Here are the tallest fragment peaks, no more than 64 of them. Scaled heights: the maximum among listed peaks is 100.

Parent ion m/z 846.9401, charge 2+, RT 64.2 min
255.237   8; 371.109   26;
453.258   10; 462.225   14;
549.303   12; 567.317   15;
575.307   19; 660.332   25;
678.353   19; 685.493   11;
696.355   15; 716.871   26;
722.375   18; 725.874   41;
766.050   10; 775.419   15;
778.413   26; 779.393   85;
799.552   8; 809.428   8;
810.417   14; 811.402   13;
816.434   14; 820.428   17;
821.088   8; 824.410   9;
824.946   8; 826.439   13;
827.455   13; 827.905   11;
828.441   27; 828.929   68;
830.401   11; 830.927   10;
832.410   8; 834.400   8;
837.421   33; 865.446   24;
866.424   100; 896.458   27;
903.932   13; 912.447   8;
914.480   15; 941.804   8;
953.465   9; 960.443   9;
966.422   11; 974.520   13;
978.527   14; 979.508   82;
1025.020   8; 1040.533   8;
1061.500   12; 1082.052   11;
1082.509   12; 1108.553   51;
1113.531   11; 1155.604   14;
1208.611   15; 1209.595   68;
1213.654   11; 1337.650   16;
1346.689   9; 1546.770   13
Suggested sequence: ELLQTELSGFLDAQ[Deamidated]K 95%
Modifications: deamidation on Q14
Formula: C75H121N17O27
Calculated monoisotopic mass: 1691.8618 Da
Share of listed intensity explained: 53%
Bond coverage: 12 of 14
Protein match: Protein S100-A1 (S100A1, P23297)
Protein's organism: Homo sapiens
Precursor neutral mass: 1691.866 Da
Residues the ladder does not order: E1-L2, A13-Q14
What each peak is: 462.225 y4, 567.317 b5-H2O, 575.307 y5, 660.332 y12-H2O^2, 696.355 b6-H2O, 716.871 y13-H2O^2, 722.375 y6, 725.874 y13^2, 779.393 y7, 809.428 b7-H2O, 810.417 b7-NH3, 827.455 b7, 866.424 y8, 896.458 b8-H2O, 914.480 b8, 979.508 y9, 1108.553 y10, 1209.595 y11, 1213.654 b11-H2O, 1337.650 y12, 1346.689 b12, 1546.770 b14

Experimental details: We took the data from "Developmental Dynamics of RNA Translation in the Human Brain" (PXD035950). Sample origin: Homo sapiens. Recorded for this sample: material: cerebral cortex; time: adult. The peptides result from digestion with trypsin. Acquisition: CID on LTQ Orbitrap Velos.